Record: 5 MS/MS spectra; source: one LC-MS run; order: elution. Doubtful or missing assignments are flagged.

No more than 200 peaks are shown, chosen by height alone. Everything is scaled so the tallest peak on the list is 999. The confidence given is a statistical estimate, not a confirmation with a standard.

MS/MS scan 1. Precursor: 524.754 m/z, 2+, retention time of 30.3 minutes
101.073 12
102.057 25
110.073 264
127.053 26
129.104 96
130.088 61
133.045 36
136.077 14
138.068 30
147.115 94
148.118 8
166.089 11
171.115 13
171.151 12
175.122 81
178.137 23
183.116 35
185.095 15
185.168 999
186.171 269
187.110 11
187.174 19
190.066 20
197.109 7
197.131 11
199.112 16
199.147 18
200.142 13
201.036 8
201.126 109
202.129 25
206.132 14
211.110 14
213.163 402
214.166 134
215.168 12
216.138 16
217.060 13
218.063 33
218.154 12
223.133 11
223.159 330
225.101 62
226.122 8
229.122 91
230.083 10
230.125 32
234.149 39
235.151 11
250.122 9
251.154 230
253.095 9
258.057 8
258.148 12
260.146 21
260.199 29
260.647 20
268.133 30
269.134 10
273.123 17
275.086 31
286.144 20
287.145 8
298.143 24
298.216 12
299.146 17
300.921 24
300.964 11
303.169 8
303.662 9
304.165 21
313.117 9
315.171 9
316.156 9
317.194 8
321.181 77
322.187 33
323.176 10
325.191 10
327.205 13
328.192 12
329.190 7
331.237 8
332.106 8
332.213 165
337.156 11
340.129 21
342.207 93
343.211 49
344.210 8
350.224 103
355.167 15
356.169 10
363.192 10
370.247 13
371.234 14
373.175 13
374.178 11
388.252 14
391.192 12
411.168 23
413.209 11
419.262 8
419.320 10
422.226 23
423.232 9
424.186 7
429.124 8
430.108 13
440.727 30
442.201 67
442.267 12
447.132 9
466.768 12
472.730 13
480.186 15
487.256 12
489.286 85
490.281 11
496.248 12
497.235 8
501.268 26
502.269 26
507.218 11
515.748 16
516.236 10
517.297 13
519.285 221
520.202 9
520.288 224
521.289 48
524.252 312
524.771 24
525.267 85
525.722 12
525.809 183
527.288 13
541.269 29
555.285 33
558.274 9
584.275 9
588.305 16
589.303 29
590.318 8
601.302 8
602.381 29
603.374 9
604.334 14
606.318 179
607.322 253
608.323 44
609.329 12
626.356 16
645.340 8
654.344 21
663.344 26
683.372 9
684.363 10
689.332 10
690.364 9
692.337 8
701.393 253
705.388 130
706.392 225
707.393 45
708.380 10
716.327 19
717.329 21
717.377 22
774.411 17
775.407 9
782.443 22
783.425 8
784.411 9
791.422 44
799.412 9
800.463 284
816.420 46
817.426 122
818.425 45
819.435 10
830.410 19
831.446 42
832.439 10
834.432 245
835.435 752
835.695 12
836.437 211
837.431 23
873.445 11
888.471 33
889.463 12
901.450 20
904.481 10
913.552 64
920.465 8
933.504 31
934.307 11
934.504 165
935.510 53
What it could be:
* C(cam)GGGN(deam)ITAAAR: 75%
What each peak is:
489.286  y5
175.122  y1
831.446  y9
133.045  a1
888.471  y10
218.063  b2
275.086  b3
602.381  y6
190.066  a2
774.411  y8
515.748  prec-H2O^2
430.108  b5-NH3
516.236  prec-NH3^2
447.132  b5
775.407  y8 isotope
429.124  b5-H2O
317.194  y3
332.106  b4

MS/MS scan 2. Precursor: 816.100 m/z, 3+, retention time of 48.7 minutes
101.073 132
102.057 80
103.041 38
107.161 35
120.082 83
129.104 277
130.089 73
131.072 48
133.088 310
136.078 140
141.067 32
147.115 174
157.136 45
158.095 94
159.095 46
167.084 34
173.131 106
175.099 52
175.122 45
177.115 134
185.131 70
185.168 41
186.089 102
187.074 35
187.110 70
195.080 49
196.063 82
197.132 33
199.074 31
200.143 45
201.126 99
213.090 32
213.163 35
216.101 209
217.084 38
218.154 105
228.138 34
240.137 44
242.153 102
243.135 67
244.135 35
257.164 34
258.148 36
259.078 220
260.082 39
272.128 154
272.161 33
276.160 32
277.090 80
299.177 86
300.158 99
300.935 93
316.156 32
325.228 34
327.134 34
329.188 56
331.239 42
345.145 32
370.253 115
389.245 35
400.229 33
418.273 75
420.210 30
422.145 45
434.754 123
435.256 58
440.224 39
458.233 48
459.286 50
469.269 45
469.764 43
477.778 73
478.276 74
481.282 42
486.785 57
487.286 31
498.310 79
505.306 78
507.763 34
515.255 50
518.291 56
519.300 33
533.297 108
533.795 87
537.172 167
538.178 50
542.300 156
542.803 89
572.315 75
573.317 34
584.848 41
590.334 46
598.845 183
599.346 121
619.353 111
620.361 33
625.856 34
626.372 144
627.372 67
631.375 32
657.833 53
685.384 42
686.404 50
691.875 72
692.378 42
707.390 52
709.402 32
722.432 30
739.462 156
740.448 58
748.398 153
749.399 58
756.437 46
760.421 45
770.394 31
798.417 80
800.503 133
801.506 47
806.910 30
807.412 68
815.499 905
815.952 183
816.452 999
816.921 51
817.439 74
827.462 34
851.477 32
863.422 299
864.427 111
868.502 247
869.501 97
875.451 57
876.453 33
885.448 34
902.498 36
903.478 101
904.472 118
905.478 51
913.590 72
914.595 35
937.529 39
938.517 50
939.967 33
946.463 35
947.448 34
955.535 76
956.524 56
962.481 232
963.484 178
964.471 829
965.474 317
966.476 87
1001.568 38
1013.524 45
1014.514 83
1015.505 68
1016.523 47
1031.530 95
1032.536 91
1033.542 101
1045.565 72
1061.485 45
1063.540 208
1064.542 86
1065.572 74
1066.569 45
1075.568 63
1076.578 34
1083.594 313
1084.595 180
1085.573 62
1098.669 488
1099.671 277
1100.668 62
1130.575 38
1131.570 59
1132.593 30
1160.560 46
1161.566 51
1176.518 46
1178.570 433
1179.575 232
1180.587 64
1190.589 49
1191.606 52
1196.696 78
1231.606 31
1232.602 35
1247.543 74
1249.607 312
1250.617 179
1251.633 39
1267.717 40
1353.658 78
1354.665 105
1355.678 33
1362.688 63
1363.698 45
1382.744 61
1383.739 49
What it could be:
* KQIQQLESQLADVTDENSSLAK isolated at M+1: 99%
What each peak is:
964.471  y9
1178.570  y11
965.474  y9 isotope
1083.594  b9
1249.607  y12
863.422  y8
129.104  y1-H2O
868.502  b7
962.481  b17-NH3^2
1179.575  y11 isotope
216.101  int SQ
1063.540  y10
598.845  b10^2
1084.595  b9 isotope
1250.617  y12 isotope
147.115  y1
739.462  b6
542.300  b9^2
748.398  y7
626.372  b5
177.115  b3-NH3^2
101.073  immonium Q
434.754  b7^2
599.346  b10^2 isotope
370.253  b3
864.427  y8 isotope
619.353  y6
533.297  b9-H2O^2
218.154  y2
242.153  int QI
201.126  y2-NH3
300.158  int LAD
869.501  b7 isotope
542.803  b9^2 isotope
966.476  y9 2nd isotope
533.795  b9-H2O^2 isotope
1064.542  y10 isotope
120.082  b2-H2O^2
1014.514  b18^2
102.057  immonium E
498.310  b4
505.306  y5
955.535  b8
418.273  y4
478.276  b8^2
130.089  y1-NH3
691.875  b12^2
185.131  int LA
627.372  b5 isotope
243.135  int LE
1180.587  y11 2nd isotope
1362.688  y13
1382.744  b12
749.399  y7 isotope
435.256  b7^2 isotope
329.188  int SQL
1161.566  y11-H2O isotope
938.517  b8-NH3
1383.739  b12 isotope
458.233  int QLES
590.334  b10-NH3^2
1160.560  y11-H2O
1363.698  y13 isotope
469.269  b8-H2O^2
157.136  int LA-CO
200.143  y2-H2O
240.137  b2-NH3
331.239  y3
692.378  b12^2 isotope
481.282  b4-NH3
1267.717  b11
937.529  b8-H2O
217.084  int ES
946.463  y9-H2O
1232.602  y12-H2O isotope
187.074  int AD
947.448  y9-NH3
257.164  b2
327.134  int ESQ-H2O
625.856  b11-NH3^2
620.361  y6 isotope
851.477  b7-NH3
345.145  int ESQ
316.156  int DVT
1231.606  y12-H2O
199.074  int ES-H2O
722.432  b6-NH3

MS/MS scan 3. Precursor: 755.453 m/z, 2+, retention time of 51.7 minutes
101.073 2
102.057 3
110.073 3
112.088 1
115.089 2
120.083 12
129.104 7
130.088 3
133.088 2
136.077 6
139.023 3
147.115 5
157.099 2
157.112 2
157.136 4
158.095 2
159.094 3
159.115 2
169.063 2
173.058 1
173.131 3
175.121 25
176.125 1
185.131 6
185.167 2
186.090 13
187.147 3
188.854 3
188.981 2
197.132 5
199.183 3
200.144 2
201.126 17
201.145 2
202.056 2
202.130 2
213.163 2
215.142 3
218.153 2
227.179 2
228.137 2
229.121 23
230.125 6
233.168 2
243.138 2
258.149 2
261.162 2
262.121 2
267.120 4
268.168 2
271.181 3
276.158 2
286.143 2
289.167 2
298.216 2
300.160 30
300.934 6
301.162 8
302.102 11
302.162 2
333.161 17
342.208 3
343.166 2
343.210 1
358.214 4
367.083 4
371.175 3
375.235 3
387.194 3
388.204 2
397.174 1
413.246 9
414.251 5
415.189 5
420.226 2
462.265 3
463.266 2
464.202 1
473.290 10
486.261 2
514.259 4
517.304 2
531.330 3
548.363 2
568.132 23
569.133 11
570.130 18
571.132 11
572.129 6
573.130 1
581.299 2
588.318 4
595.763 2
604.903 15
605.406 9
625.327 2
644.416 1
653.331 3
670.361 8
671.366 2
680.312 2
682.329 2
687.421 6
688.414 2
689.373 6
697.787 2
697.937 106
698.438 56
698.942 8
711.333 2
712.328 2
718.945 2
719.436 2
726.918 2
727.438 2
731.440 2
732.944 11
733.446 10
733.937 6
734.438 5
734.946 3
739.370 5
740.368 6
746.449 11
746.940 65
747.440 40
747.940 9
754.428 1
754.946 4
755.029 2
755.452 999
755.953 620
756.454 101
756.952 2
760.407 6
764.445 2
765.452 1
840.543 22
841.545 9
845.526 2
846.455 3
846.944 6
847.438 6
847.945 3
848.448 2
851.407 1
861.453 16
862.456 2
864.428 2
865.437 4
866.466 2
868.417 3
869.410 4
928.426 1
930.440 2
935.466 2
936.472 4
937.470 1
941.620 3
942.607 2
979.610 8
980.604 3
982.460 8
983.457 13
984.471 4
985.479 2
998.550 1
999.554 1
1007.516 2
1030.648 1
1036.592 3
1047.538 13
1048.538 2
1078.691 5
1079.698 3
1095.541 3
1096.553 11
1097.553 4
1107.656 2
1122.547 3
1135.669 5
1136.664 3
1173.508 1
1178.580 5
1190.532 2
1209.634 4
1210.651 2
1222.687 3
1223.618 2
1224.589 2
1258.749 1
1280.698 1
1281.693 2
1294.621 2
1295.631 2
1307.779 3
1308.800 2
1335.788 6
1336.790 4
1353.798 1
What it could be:
* N(deam)GEIVRPVLGVSLR: 99%
What each peak is:
755.452  prec^2
755.953  prec^2 isotope
697.937  y13^2
756.454  prec^2 2nd isotope
746.940  prec-NH3^2
698.438  y13^2 isotope
747.440  prec-NH3^2 isotope
300.160  int GEI
175.121  y1
840.543  y8
201.126  int SL
604.903  y11^2
302.102  b3
746.449  prec-H2O^2
747.940  prec-NH3^2 2nd isotope
841.545  y8 isotope
605.406  y11^2 isotope
301.162  int GEI isotope
698.942  y13^2 2nd isotope
979.610  y9-NH3
670.361  b6
129.104  int GV-CO
1335.788  b13
415.189  b4
1135.669  b11
1078.691  y10-NH3
197.132  int PV
1336.790  b13 isotope
358.214  y3-NH3
514.259  b5
215.142  int EI-CO
271.181  y2-NH3
1222.687  b12
1307.779  a13
342.208  int EIV
980.604  y9-NH3 isotope
102.057  immonium E
387.194  a4
173.131  int SL-CO
1136.664  b11 isotope
531.330  y5
375.235  y3
1036.592  b10
653.331  b6-NH3
1079.698  y10-NH3 isotope
202.130  int SL isotope
158.095  y1-NH3
302.162  int GEI 2nd isotope
243.138  int EI
671.366  b6 isotope
756.952  prec^2 3rd isotope
486.261  a5
185.167  int IV-CO
548.363  y10^2
157.099  int GV
157.112  y1-H2O
213.163  int IV
397.174  b4-H2O
173.058  b2
644.416  y6
176.125  y1 isotope
343.210  int EIV isotope
112.088  immonium R-NH3

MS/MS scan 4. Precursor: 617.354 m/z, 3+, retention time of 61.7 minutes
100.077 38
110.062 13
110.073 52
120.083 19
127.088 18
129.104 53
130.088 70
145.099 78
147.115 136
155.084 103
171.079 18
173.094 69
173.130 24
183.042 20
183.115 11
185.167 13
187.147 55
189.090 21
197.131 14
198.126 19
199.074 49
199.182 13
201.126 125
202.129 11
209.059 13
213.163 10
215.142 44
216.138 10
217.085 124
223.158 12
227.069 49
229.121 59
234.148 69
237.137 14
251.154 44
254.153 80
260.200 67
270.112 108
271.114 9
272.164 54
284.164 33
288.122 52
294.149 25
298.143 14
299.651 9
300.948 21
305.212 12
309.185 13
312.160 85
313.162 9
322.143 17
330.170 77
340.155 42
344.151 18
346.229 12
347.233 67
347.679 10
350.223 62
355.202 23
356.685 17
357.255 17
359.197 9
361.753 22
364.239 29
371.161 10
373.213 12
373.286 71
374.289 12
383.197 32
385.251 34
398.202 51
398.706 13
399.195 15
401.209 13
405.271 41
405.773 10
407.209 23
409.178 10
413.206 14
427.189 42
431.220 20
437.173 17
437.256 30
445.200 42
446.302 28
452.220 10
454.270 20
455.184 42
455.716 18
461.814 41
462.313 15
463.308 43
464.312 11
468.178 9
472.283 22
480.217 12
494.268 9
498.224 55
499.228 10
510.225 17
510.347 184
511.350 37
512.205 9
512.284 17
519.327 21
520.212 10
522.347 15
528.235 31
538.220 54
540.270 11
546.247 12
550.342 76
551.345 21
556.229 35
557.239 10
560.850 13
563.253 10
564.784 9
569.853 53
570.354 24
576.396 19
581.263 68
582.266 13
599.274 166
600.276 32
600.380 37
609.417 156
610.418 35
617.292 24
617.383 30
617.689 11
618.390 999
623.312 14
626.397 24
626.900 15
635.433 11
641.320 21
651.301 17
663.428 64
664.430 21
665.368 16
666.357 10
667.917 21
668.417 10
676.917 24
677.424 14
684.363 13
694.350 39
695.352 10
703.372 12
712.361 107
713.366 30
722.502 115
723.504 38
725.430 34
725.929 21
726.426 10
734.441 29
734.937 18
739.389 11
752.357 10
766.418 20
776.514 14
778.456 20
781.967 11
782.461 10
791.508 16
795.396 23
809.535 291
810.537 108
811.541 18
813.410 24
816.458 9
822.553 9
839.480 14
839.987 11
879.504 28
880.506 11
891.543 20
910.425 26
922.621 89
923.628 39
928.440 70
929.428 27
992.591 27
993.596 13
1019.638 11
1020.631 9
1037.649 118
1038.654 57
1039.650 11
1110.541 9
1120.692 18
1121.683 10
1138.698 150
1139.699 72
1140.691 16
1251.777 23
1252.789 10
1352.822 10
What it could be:
* ATDLD(-h2o)TLTDLSLVHLIK: 60%
* ATDLDT(-h2o)LTDLSLVHLIK: 20%
Same sequence; the site is what is uncertain.
What each peak is (first sequence):
809.535  y7
510.347  y4
599.274  b6
609.417  y5
1138.698  y10
147.115  y1
201.126  int LS
217.085  int TD
1037.649  y9
722.502  y6
270.112  b3-H2O
810.537  y7 isotope
712.361  b7
155.084  b2-H2O
922.621  y8
312.160  int LD(-h2o)T
145.099  a2
330.170  int TDL
1139.699  y10 isotope
373.286  y3
928.440  b9
130.088  y1-NH3
173.094  b2
581.263  b6-H2O
260.200  y2
350.223  int LVH
229.121  int DL
1038.654  y9 isotope
498.224  b5
187.147  y3^2
129.104  y1-H2O
569.853  y10^2
288.122  b3
110.073  immonium H
199.074  int D(-h2o)T
251.154  int HL
215.142  int TL
463.308  int LVHL
427.189  int TDLD(-h2o)
405.271  y7^2
461.814  y8^2
923.628  y8 isotope
694.350  b7-H2O
723.504  y6 isotope
511.350  y4 isotope
610.418  y5 isotope
725.430  y13^2
383.197  b4-H2O
600.276  b6 isotope
437.256  int SLVH
713.366  b7 isotope
364.239  int HLI
910.425  b9-H2O
294.149  int LD(-h2o)T-H2O
173.130  int LS-CO
813.410  b8
626.397  y11^2
676.917  y12^2
570.354  y10^2 isotope
1251.777  y11
795.396  b8-H2O
361.753  y6^2
725.929  y13^2 isotope
519.327  y9^2
189.090  int TD-CO
667.917  y12-H2O^2
431.220  int TLTD
1120.692  y10-H2O
171.079  int D(-h2o)T-CO
811.541  y7 2nd isotope
626.900  y11^2 isotope
462.313  y8^2 isotope
237.137  int VH
413.206  int D(-h2o)TLT
197.131  int TL-H2O
677.424  y12^2 isotope
839.480  y15^2
684.363  a7
582.266  b6-H2O isotope
401.209  b4
560.850  y10-H2O^2
185.167  int LV-CO
305.212  y5^2
373.213  a4
223.158  int HL-CO
480.217  b5-H2O
374.289  y3 isotope
464.312  int LVHL isotope
739.389  b14^2
183.115  int LS-H2O
1019.638  y9-H2O
1039.650  y9 2nd isotope
839.987  y15^2 isotope
202.129  int LS isotope
781.967  y14^2
213.163  int LV
695.352  b7-H2O isotope
1252.789  y11 isotope
668.417  y12-H2O^2 isotope
726.426  y13^2 2nd isotope
499.228  b5 isotope
1352.822  y12
405.773  y7^2 isotope
271.114  b3-H2O isotope
313.162  int LD(-h2o)T isotope
1110.541  b11-H2O

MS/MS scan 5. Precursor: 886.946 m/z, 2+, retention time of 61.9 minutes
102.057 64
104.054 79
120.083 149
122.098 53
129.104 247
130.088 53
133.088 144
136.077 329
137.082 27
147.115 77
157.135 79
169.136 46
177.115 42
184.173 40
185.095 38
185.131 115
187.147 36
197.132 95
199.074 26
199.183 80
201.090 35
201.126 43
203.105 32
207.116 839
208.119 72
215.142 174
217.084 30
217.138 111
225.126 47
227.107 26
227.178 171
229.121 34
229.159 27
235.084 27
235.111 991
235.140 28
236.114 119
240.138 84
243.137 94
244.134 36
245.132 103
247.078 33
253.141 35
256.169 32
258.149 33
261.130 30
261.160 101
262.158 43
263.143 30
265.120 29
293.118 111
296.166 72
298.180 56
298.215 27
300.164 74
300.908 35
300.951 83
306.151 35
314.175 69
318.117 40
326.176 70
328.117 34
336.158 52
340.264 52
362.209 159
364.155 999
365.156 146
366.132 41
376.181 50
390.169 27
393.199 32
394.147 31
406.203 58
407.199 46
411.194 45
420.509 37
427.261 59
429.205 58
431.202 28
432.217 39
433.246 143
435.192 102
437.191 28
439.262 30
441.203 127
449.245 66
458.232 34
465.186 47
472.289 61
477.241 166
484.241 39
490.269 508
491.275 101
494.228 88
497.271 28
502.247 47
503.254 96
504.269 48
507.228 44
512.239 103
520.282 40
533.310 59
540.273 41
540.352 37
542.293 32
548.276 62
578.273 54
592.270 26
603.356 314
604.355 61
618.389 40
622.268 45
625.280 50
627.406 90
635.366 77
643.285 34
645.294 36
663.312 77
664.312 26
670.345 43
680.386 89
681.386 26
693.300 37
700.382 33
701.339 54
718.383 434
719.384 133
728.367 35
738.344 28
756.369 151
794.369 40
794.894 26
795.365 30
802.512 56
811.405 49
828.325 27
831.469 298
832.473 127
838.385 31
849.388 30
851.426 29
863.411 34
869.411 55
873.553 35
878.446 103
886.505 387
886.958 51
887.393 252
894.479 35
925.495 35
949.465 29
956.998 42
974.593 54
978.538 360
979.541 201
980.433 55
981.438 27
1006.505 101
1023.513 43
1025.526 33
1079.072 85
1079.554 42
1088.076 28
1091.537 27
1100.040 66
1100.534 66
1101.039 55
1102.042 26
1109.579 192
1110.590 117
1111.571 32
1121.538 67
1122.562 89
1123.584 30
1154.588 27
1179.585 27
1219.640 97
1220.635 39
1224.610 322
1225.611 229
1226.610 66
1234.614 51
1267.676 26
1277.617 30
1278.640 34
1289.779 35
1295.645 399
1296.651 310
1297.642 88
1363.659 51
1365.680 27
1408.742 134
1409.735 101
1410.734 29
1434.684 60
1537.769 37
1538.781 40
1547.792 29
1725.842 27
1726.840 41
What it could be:
* AYEIADMFIDIGATNK isolated at M+1: 99%
What each peak is:
364.155  b3
235.111  b2
207.116  a2
490.269  y5
718.383  y7
1295.645  y12
978.538  y9
136.077  immonium Y
1224.610  y11
603.356  y6
1296.651  y12 isotope
831.469  y8
129.104  y1-H2O
1225.611  y11 isotope
979.541  y9 isotope
1109.579  y10
215.142  int EI-CO
477.241  b4
362.209  y3
120.083  immonium F
365.156  b3 isotope
433.246  y4
1408.742  y13
719.384  y7 isotope
832.473  y8 isotope
236.114  b2 isotope
1110.590  y10 isotope
185.131  int IA
293.118  int YE
261.160  y2
491.275  y5 isotope
1409.735  y13 isotope
243.137  int EI
104.054  immonium M
157.135  int IA-CO
147.115  y1
663.312  b6
296.166  int EIA-H2O
208.119  a2 isotope
314.175  int EIA
449.245  a4
1226.610  y11 2nd isotope
102.057  immonium E
548.276  b5
604.355  y6 isotope
406.203  int YEI
429.205  int EIAD
130.088  y1-NH3
336.158  a3
465.186  int ADMF
225.126  int EI-H2O
201.126  int ID-CO
1538.781  y14 isotope
318.117  int ADM
520.282  a5
1537.769  y14
244.134  y2-NH3
645.294  b6-H2O
229.121  int ID
247.078  int DM
394.147  int DMF
1410.734  y13 2nd isotope
265.120  int YE-CO
431.202  int IADM
137.082  immonium Y isotope
664.312  b6 isotope

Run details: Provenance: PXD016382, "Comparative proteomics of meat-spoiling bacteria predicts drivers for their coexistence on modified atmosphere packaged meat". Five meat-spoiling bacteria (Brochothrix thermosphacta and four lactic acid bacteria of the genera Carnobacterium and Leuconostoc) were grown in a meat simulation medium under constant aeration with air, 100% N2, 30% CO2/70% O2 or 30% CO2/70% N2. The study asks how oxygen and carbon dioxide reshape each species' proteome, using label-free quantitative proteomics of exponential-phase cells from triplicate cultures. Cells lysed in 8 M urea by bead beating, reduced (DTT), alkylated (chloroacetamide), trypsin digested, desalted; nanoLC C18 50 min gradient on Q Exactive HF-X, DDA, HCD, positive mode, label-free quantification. Recorded for this sample: material: bacterial cells; medium: meat simulation medium; time: exponential growth phase. Protease used: trypsin. Spectra were acquired by HCD fragmentation; the instrument was Q Exactive HF-X.